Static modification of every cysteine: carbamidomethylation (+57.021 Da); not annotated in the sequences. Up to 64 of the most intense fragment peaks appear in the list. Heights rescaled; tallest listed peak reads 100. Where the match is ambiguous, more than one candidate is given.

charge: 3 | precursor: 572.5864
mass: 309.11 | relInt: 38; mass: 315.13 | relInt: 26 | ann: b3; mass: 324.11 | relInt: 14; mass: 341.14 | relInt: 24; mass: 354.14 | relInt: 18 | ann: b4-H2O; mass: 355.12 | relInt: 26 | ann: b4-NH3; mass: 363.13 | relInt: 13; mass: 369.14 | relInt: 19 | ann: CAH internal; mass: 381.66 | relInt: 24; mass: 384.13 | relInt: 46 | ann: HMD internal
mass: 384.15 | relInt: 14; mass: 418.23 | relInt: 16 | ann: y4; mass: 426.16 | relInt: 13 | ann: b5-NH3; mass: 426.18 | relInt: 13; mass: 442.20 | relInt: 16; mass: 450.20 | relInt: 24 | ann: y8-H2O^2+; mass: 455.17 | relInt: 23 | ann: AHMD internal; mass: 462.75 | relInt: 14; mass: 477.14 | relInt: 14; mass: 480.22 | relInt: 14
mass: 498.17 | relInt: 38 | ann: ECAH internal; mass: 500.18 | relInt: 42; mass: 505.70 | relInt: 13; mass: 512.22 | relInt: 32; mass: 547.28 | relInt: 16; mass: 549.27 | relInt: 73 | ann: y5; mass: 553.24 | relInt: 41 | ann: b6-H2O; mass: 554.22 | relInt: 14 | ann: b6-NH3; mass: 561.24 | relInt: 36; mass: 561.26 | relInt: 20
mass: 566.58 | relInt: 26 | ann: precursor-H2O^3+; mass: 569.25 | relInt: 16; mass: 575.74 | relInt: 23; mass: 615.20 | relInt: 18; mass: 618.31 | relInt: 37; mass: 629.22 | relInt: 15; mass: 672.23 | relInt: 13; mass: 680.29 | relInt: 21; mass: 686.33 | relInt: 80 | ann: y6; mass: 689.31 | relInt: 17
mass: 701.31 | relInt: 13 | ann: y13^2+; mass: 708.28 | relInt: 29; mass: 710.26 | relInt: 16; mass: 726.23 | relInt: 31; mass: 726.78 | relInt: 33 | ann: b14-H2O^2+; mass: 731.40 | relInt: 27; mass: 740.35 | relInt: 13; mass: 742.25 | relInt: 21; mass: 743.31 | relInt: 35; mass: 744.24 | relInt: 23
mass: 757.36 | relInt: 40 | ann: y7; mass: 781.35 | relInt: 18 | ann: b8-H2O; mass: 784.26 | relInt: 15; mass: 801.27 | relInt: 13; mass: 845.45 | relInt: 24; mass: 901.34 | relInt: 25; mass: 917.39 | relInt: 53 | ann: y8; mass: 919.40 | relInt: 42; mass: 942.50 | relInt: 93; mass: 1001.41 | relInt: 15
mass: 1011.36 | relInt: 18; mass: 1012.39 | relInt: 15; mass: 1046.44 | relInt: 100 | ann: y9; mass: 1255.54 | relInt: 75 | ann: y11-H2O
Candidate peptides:
#1 QGEGAQVECAHMDGVK - high, 90%
Mods: only the fixed ones; Calculated mass: 1714.7403 Da; Backbone bonds with an ion: 7 of 15; Measured neutral mass: 1714.737 Da

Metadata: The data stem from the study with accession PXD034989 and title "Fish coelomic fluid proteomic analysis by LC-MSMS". The proteins underwent trypsin digestion. Source instrument: timsTOF Pro.